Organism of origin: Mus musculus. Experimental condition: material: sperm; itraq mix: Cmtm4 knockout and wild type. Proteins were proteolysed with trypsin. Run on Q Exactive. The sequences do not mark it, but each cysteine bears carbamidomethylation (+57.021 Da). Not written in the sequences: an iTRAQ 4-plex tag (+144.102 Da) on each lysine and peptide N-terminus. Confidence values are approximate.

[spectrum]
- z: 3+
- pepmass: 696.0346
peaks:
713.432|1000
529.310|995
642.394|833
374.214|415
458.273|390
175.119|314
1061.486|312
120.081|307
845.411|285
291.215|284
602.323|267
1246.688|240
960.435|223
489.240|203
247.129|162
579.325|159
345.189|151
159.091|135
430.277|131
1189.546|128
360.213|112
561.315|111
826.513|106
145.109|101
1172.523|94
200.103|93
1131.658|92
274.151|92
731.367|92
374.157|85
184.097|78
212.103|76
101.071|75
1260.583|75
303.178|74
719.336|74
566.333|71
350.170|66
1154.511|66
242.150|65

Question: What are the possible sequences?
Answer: EAIALAIAQTN(deam)NELDAQR [95%]

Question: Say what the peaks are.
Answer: 175.12 (y1); 303.18 (y2); 374.21 (y3); 489.24 (y4); 602.32 (y5); 731.37 (y6); 845.41 (y7); 960.44 (y8); 1061.49 (y9); 1189.55 (y10); 1260.58 (y11); 274.15 (b1); 345.19 (b2); 458.27 (b3); 529.31 (b4); 642.39 (b5); 713.43 (b6); 826.51 (b7); 1172.52 (y10-NH3); 430.28 (a3); 200.10 (int. AQ); 101.07 (Imm-Q); 145.11 (intact tag)

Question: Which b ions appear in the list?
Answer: b1, b2, b3, b4, b5, b6 and b7.

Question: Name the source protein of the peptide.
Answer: Tektin-2 (Tekt2, Q922G7), residues 241 to 258.